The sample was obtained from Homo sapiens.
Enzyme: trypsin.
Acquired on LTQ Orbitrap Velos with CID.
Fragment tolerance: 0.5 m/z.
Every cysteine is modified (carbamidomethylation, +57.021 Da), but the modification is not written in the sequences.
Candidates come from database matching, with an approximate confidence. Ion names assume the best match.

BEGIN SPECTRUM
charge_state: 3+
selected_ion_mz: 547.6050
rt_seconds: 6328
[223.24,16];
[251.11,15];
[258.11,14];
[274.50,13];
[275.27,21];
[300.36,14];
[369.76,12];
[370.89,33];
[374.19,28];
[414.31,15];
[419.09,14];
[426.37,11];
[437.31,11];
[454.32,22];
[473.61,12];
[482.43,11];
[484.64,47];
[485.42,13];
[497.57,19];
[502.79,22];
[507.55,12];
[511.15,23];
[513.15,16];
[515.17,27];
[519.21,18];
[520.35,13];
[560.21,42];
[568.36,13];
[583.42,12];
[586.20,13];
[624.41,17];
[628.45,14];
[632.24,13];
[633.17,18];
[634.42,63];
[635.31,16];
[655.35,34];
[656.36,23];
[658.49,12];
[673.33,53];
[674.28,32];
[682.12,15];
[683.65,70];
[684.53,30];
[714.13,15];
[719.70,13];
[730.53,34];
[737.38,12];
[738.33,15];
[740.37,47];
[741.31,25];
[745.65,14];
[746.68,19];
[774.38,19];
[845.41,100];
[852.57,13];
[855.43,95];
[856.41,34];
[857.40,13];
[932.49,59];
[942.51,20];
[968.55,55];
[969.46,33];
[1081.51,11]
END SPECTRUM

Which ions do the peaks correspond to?
y4 568.36
y6 +GD 740.37
y6^2+ 370.89
y7 +D 855.43
y8 +L 968.55
y8^2+ 484.64
y9 +I 1081.51
y10^2+ +W 634.42
y11^2+ +V 683.65
b3 +CNV 374.19
b4 +W 560.21
b5 +I 673.33
y3-18 437.31
b2-17 258.11
b5-18 655.35
y6 13C 741.31
y7 13C 856.41
y8 13C 969.46

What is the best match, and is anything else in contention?
CNVWILDGDLYHK(+8) - 0.99

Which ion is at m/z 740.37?
The ion at m/z 740.37 is y6, corresponding to the last 6 residues (GDLYHK), charge 1+.

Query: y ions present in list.
y4, y6, y7, y8, y9, y10 and y11.

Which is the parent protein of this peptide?
Cytoplasmic dynein 1 light intermediate chain 1 (DYNC1LI1, Q9Y6G9), residues 117 to 129 (shared; other genes: 1).

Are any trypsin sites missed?
No missed cleavages.